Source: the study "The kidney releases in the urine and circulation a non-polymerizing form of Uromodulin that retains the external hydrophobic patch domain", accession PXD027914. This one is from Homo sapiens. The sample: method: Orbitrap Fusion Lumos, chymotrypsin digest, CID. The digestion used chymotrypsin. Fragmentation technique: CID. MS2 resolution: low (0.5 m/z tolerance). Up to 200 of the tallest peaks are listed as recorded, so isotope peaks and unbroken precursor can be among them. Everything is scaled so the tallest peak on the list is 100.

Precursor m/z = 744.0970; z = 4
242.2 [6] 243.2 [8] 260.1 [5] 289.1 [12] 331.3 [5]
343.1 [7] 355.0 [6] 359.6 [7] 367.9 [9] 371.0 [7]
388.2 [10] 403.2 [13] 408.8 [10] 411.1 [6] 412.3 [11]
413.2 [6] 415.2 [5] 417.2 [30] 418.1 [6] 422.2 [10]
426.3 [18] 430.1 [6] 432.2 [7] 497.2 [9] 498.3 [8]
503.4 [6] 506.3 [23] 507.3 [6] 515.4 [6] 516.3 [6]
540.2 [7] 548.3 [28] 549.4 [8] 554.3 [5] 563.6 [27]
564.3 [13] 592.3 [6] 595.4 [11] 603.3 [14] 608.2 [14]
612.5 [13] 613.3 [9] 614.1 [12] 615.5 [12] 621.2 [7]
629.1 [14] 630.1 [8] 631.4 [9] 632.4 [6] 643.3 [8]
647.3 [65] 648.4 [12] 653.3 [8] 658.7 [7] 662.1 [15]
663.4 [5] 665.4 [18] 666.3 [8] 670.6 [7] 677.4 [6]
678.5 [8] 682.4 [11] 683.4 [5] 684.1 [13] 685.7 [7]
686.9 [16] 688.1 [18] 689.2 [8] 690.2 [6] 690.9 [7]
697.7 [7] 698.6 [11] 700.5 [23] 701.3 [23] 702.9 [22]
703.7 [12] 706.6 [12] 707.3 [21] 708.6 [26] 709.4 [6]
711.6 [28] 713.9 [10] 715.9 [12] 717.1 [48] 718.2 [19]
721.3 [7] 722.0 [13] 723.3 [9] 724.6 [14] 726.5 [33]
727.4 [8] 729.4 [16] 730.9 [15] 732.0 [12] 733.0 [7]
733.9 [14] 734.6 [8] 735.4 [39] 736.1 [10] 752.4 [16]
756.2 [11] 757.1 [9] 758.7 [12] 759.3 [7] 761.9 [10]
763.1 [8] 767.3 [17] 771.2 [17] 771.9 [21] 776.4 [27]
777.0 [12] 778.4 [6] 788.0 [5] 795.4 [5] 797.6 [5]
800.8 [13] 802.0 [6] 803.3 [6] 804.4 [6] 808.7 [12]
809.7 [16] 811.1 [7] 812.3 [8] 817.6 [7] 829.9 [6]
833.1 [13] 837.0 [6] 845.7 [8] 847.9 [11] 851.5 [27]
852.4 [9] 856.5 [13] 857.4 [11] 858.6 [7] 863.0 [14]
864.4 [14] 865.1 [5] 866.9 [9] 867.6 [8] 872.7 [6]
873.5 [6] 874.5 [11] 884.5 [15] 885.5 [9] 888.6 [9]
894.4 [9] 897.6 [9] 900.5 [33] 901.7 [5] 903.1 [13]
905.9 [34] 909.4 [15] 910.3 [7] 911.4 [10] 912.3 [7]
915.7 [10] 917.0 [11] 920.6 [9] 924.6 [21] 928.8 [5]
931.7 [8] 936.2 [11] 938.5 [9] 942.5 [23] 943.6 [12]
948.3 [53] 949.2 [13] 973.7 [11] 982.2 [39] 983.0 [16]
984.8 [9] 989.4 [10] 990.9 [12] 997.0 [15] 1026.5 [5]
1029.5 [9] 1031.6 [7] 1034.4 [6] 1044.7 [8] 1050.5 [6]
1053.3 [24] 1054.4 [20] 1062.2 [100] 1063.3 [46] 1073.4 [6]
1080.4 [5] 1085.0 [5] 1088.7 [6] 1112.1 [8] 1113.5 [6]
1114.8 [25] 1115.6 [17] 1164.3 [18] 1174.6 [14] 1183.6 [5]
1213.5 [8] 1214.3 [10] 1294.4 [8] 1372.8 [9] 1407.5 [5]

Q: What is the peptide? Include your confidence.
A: HKGVWGSVC(+57.02)DDNWGEKEDQVVC(+57.02)KQL, 99%

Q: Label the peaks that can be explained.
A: [(260.1, "y2"), (388.2, "y3"), (422.2, "b4"), (548.3, "y4"), (549.4, "y4 iso1"), (608.2, "b5"), (647.3, "y5"), (648.4, "y5 iso1"), (665.4, "b6"), (666.3, "b6 iso1"), (678.5, "b12(2+)"), (717.1, "y12(2+)"), (735.4, "b7-17 or y18-18(3+)"), (752.4, "b7"), (851.5, "b8"), (852.4, "b8 iso1"), (864.4, "b15(2+)"), (866.9, "y14(2+)"), (874.5, "y7"), (905.9, "b23(3+)"), (924.6, "y15(2+)"), (948.3, "b24(3+)"), (982.2, "y16(2+)"), (989.4, "y8"), (1062.2, "y17(2+)"), (1114.8, "b19(2+)"), (1164.3, "b20(2+)"), (1183.6, "y20(2+)")]

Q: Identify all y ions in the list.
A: y2, y3, y4, y5, y7, y8, y12, y14, y15, y16, y17 and y20.